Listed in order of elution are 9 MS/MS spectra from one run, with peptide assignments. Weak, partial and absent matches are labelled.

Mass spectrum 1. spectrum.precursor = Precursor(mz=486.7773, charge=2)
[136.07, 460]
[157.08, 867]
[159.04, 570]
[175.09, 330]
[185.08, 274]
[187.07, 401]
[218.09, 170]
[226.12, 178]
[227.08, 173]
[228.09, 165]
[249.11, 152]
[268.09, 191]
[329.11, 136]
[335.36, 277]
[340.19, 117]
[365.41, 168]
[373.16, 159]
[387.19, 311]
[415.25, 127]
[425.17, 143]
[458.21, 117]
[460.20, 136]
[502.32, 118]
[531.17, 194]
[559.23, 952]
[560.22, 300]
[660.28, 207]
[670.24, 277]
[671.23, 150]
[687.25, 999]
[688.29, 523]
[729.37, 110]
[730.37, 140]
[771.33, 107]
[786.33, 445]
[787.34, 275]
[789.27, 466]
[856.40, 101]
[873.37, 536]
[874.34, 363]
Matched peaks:
157.08  y1-H2O
159.04  a2
175.09  y1
187.07  b2
268.09  b3-H2O
387.19  y3
502.32  y4
559.23  y5
560.22  y5 M+1
670.24  y6-NH3
671.23  y6-NH3 M+1
687.25  y6
688.29  y6 M+1
786.33  y7
787.34  y7 M+1
856.40  y8-NH3
873.37  y8
874.34  y8 M+1
Suggested sequence: VSVQGDLVR
Match confidence: 0.99
Elemental formula: C41H73N13O14; Protein: Bifunctional glutamate/proline--tRNA ligase (eprs1.L, A0A8J1KP01); Residues the ladder does not order: L7-V8

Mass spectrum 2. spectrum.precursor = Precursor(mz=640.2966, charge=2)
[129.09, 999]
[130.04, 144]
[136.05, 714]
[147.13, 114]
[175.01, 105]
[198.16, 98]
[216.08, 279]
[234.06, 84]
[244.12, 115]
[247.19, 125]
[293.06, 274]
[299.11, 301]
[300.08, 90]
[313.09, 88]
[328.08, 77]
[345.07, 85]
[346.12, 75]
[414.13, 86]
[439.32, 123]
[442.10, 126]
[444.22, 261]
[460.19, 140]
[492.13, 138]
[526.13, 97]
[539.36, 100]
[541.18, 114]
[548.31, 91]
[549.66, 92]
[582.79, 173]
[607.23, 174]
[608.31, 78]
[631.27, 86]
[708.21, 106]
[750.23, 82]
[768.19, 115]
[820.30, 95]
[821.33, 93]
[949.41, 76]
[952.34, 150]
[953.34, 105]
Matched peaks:
136.05  immonium Y
175.01  a2
293.06  y2-H2O
313.09  b3-H2O
328.08  y5-H2O^2
439.32  y3
442.10  b4-H2O
460.19  b4
526.13  y4
539.36  y8^2
582.79  y9^2
607.23  b5
608.31  b5 M+1
631.27  prec-H2O^2
820.30  y6
949.41  y7
952.34  b8-NH3
953.34  b8-NH3 M+1
Suggested sequence: DSKEFFSKEY
Match confidence: 0.99
Elemental formula: C59H82N12O20; Residues the ladder does not order: K8-Y10

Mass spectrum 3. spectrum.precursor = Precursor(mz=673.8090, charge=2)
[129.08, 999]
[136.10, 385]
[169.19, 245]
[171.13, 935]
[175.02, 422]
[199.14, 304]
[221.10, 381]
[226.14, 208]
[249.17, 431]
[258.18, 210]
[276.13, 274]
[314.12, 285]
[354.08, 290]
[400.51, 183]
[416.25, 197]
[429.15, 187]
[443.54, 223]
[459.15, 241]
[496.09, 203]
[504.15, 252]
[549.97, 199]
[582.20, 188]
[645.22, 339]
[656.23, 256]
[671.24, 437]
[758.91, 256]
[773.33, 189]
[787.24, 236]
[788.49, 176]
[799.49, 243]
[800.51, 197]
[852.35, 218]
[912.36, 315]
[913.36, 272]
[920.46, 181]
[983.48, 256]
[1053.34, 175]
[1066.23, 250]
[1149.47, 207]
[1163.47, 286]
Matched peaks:
171.13  a2
199.14  b2
276.13  y2
314.12  b3
645.22  b6
773.33  y7
920.46  y8
Suggested sequence: VVDLM[Oxidation]AHMASQE
Match confidence: 0.95
Elemental formula: C55H91N15O20S2; Protein: Glyceraldehyde-3-phosphate dehydrogenase (gapdh.L, Q8AY70); Residues the ladder does not order: H7-S10, Q11-E12

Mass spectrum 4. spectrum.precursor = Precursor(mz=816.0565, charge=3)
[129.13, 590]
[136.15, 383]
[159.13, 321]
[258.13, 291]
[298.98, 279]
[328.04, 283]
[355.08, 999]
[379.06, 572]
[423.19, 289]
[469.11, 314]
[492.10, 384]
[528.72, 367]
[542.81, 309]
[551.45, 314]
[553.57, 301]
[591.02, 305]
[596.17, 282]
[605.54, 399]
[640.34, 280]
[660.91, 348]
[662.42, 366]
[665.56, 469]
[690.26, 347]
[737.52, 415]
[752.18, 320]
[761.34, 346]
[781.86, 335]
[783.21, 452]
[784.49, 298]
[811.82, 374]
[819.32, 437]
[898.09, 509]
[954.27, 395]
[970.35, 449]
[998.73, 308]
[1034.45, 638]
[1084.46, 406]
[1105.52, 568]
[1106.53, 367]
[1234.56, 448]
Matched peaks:
258.13  y2-H2O
379.06  y3
469.11  b4
492.10  y4
542.81  b10^2
662.42  b12-H2O^2
690.26  y6
752.18  b7
819.32  y7
970.35  b9
1034.45  y9
1084.46  b10
1105.52  y10
1106.53  y10 M+1
1234.56  y11
Suggested sequence: TETHPVSFANQEASQEVVICEK
Match confidence: 0.99
Elemental formula: C104H164N28O38S; Residues the ladder does not order: T1-H4, P5-S7, F8-A9, S14-Q15, C20-K22

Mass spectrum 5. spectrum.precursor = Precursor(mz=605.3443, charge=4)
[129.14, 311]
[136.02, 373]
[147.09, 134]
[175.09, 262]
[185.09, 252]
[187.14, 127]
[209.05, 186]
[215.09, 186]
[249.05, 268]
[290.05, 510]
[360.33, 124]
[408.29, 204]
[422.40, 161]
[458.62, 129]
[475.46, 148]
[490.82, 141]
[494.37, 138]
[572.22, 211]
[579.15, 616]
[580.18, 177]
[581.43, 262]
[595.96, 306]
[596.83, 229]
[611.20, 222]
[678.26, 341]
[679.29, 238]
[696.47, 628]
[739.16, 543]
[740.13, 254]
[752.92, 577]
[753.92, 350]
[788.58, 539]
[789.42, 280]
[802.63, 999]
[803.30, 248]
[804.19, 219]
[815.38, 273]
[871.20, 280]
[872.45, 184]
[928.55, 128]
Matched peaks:
175.09  y1
290.05  y2
408.29  y7^2
579.15  y5
580.18  y5 M+1
678.26  y6
696.47  b13^2
752.92  b14^2
802.63  b15^2
815.38  y7
871.20  b16^2
Suggested sequence: GTGVVTRRPLILQLVHVSSDDR
Match confidence: 0.90
Elemental formula: C104H180N34O32; Residues the ladder does not order: G1-Q13, S18-D20

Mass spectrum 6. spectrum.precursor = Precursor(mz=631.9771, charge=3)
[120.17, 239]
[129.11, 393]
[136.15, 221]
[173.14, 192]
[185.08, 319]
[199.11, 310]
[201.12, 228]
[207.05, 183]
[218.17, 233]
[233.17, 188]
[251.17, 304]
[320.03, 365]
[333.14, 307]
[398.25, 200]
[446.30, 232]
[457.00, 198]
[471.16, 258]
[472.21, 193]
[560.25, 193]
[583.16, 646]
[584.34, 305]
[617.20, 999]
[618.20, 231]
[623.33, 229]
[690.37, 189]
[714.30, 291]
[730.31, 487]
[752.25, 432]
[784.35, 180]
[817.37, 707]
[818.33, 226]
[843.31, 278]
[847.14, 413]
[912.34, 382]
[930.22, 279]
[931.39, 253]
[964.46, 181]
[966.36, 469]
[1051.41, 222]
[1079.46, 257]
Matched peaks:
120.17  immonium F
129.11  y1-H2O
201.12  y2-NH3
218.17  y2
233.17  b2-H2O
251.17  b2
333.14  y3
398.25  b3
446.30  y4
560.25  y5
583.16  b5 or b10^2
617.20  y6
618.20  y6 M+1
714.30  b6
730.31  y7
817.37  y8
818.33  y8 M+1
843.31  b7
930.22  b8
964.46  y9
1051.41  y10
Suggested sequence: IHFGQMESFSLGNLDAK
Match confidence: 0.99
Elemental formula: C84H128N22O26S; Protein: GDP-mannose 4,6 dehydratase (gmds.S, Q6GPT8); Residues the ladder does not order: I1-H2, G4-M6, A16-K17

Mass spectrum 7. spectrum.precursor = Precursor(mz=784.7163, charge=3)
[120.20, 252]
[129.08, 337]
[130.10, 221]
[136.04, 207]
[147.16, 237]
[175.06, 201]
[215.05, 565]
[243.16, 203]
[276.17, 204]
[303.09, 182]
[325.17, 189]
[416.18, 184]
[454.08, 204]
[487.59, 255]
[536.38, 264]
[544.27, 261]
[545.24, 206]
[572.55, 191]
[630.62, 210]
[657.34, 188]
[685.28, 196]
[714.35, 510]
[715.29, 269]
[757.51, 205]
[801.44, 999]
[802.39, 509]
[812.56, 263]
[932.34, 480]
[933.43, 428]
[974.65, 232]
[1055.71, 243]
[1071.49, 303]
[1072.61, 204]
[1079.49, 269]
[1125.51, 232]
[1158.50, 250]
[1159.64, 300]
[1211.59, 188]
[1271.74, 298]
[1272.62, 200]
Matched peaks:
175.06  y1
215.05  a2
243.16  b2
303.09  y2
416.18  y3
454.08  b5-H2O
544.27  y4
657.34  y5
685.28  y18^3
714.35  y6
715.29  y6 M+1
801.44  y7
802.39  y7 M+1
932.34  y8
1055.71  y19^2
1079.49  y9
Suggested sequence: EIGGDVEKQADMFMSGIQLQR
Match confidence: 0.99
Elemental formula: C99H162N28O34S2; Residues the ladder does not order: E1-I2, G4-M12

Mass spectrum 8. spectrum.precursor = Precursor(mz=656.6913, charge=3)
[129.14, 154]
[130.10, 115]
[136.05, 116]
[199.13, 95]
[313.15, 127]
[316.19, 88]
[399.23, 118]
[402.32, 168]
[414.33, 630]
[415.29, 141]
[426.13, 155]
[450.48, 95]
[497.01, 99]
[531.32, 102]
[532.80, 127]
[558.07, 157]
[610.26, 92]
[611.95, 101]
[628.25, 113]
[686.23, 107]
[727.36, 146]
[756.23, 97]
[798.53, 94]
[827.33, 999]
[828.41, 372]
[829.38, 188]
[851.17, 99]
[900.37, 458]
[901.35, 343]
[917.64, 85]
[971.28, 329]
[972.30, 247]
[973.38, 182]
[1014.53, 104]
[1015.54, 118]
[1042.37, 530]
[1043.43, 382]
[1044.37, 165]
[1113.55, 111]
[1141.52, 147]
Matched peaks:
402.32  y4
414.33  y8^2
558.07  b4
686.23  b6
727.36  b14^2
827.33  y8
828.41  y8 M+1
900.37  b8
971.28  b9
972.30  b9 M+1
1042.37  b10
1043.43  b10 M+1
1141.52  b11
Suggested sequence: [Acetyl]-MDIRGAVDAAVPTNIIAAK
Match confidence: 0.90
Elemental formula: C85H146N24O27S; Residues the ladder does not order: M1-R4, G5-A6, V7-D8, P12-N14, I16-K19

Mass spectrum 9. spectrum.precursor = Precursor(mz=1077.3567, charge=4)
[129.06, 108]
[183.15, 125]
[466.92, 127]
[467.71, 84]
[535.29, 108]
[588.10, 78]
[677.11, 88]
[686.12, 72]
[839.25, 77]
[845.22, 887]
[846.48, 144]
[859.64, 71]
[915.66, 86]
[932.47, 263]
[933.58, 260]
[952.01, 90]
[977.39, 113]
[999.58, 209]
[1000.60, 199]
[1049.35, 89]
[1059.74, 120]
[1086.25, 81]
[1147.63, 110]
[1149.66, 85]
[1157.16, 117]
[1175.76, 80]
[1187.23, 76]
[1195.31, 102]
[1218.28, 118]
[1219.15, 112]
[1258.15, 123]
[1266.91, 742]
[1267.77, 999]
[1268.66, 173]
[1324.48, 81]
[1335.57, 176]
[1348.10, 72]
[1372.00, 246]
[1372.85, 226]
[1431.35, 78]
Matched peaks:
183.15  b2-H2O
466.92  y8^2
845.22  y23^3
915.66  y8-NH3
932.47  y8
977.39  b9
999.58  y18^2
1049.35  y19^2
1218.28  y22^2
1266.91  y23^2
1267.77  b24^2
1372.00  y25^2
Suggested sequence: ISLSFNSLDPFGTGQPLPPLQVPQQVAQTTVIPPLKKPPR
Match confidence: 0.60

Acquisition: The sample was sourced from Xenopus laevis. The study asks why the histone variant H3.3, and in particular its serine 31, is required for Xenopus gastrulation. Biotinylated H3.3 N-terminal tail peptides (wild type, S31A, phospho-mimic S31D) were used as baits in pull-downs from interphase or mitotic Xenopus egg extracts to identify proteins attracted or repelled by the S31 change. Sample details: material: egg extract; extract: biotinylated H3.3 N-terminal tail peptide pull-down, streptavidin beads. For digestion, trypsin was used. Peptides were fragmented with HCD and the spectra were recorded on Orbitrap Fusion. MS2 resolution: low (0.5 m/z tolerance).